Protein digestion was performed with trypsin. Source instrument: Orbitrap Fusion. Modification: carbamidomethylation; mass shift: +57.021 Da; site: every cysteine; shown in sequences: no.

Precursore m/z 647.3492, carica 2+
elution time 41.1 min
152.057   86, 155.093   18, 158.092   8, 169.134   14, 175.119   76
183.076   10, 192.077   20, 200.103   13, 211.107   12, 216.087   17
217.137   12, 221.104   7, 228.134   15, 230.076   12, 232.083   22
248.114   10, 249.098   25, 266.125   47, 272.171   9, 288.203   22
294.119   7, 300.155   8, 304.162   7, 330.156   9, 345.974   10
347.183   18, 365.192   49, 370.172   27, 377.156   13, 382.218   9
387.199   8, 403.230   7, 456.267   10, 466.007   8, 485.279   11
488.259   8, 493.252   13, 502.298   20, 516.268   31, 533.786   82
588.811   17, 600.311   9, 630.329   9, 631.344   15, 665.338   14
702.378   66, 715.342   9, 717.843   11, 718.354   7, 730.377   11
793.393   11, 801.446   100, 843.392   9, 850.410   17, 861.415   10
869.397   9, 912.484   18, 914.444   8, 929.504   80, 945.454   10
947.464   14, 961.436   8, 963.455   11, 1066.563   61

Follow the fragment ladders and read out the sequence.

Precursor m/z = 647.3492, charge = 2+, neutral mass = 1292.684 Da.

y series, reading in from the C-terminus, initial value water plus a proton (19.018):
y1 175.119: +156.101 = R
y2 304.162: +129.043 = E
y3 403.230: +99.068 = V
y4 502.298: +99.068 = V
y5 631.344: +129.046 = E
y6 702.378: +71.034 = A
y7 801.446: +99.068 = V
y8 929.504: +128.058 = Q
y9 1066.563: +137.059 = H
Delta (MH+ - last y): 227.13 = a gap consistent with A + R, or L/I + N, or Q + V

b series, N-terminal residue first, counted from a proton (1.007):
b2 228.134: +227.127 = a gap consistent with A + R, or L/I + N, or Q + V
b3 365.192: +137.058 = H
b4 493.252: +128.060 = Q

Putting the steps together: <227.127>HQVAEVVER. This is not a full sequence.

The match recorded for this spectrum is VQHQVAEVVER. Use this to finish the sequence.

VQ accounts for the 227.127 gap (calc. 227.127).
Total: 1292.684 Da calculated, 1292.684 Da from the precursor.

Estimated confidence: 0.99
Annotation:
mz,ion
801.446,y7
533.786,y9(2+)
929.504,y8
175.119,y1
702.378,y6
1066.563,y9
365.192,b3
266.125,internal QH
502.298,y4
347.183,b3-H2O
912.484,y8-NH3
588.811,y10-H2O(2+)
228.134,b2
631.344,y5
493.252,b4
211.107,b2-NH3
300.155,internal VAE
158.092,y1-NH3
403.230,y3
304.162,y2